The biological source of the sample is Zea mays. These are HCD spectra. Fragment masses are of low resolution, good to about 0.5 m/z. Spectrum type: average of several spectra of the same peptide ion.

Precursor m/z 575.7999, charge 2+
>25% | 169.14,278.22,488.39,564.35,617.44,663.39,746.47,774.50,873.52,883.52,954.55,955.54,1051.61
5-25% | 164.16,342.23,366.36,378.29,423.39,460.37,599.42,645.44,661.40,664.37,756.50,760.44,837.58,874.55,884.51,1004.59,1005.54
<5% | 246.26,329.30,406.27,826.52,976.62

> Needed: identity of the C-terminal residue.
Lysine (K)

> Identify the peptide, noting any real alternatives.
1) VPAHEEPIMK [very strong]

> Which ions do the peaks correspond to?
278.22 y(2) | 954.55 y(8) | 488.39 y(4) | 746.47 y(6) | 883.52 y(7) | 873.52 b(8) | 169.14 a(2) | 663.39 b(6) | 617.44 y(5) | 1051.61 y(9) | 955.54 y(8) iso1 | 760.44 b(7) | 884.51 y(7) iso1 | 1004.59 b(9) | 874.55 b(8) iso1 | 599.42 y(5)-H2O | 664.37 b(6) iso1 | 645.44 b(6)-H2O | 1005.54 b(9) iso1 | 976.62 a(9)